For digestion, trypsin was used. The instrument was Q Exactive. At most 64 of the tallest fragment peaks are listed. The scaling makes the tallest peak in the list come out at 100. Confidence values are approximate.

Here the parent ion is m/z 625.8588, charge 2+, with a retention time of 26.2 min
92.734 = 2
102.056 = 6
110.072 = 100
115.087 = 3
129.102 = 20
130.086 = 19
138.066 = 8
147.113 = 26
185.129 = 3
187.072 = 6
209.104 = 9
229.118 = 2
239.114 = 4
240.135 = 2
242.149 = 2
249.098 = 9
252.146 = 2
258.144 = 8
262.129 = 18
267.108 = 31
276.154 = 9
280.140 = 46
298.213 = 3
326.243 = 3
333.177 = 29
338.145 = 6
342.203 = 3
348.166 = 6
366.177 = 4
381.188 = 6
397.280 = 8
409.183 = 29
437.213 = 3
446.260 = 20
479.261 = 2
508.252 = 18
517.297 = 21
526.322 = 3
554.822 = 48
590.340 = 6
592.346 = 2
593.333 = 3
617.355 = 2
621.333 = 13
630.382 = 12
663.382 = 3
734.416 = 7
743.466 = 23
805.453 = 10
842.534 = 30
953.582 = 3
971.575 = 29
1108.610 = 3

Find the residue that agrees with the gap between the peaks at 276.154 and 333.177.
It works out to 57.023, which fits glycine (G) (residue mass 57.021).

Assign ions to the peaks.
y1 +K at 147.113, y2 +E at 276.154, y3 +G at 333.177, y4 +L at 446.260, y5 +A at 517.297, y6 +L at 630.382, y7 +L at 743.466, y8 +V at 842.534, y9 +E at 971.575, y10²⁺ +H at 554.822, y11²⁺ +A at 590.340, b3 +AAH at 280.140, b4 +E at 409.183, b5 +V at 508.252, b6 +L at 621.333, b7 +L at 734.416, b8 +A at 805.453, y1-H2O at 129.102, y1-NH3 at 130.086, y2-H2O at 258.144, b3-H2O at 262.129, a2 at 115.087, a3 at 252.146, a4 at 381.188, LA internal at 185.129, GE internal at 187.072, AH internal at 209.104, EV internal at 229.118, HE-CO internal at 239.114, ALG internal at 242.149, HE-H2O internal at 249.098, HE internal at 267.108, LLA internal at 298.213, VLL internal at 326.243, AHE internal at 338.145, EVL internal at 342.203, HEV-H2O internal at 348.166, HEV internal at 366.177, VLLA internal at 397.280, AHEV internal at 437.213, HEVL internal at 479.261, imm. E at 102.056, imm. H at 110.072

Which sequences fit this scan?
{"AAHEVLLALGEK": "firm"}